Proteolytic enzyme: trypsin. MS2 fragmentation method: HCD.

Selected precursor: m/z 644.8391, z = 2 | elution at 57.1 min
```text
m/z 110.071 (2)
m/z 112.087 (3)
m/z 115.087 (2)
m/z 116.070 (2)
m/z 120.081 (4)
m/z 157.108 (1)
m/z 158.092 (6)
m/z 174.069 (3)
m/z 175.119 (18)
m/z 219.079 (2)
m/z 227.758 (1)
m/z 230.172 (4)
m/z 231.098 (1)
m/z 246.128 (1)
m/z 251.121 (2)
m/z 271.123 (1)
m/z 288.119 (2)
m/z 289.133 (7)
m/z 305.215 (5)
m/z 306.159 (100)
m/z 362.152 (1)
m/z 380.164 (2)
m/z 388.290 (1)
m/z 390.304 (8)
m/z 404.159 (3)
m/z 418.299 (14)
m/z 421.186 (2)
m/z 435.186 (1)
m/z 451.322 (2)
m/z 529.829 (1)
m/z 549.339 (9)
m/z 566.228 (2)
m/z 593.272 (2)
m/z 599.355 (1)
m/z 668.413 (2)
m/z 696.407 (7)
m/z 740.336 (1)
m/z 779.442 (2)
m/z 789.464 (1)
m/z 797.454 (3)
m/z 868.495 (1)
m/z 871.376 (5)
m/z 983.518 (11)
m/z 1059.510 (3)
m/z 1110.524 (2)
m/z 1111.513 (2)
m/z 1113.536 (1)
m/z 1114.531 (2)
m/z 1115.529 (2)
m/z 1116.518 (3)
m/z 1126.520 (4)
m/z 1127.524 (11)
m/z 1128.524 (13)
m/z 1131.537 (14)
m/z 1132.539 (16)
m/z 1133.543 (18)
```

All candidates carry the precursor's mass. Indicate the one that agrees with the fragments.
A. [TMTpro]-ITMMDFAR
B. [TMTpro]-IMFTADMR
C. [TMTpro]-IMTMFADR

(B)
b and y ions that find a matching peak: 3 for A, 12 for B and 5 for C.

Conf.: almost certain, 99%
Identified fragments: 175.119 y1, 306.159 y2, 421.186 y3, 593.272 y5, 740.336 y6, 871.376 y7, 418.299 b1, 549.339 b2, 696.407 b3, 797.454 b4, 868.495 b5, 983.518 b6, 157.108 y1-H2O, 158.092 y1-NH3, 289.133 y2-NH3, 404.159 y3-NH3, 779.442 b4-H2O, 390.304 a1, 668.413 a3, 288.119 int TAD, 362.152 int MFT-H2O, 380.164 int MFT, 435.186 int FTAD, 112.087 Imm-R-NH3, 120.081 Imm-F, 305.215 whole tag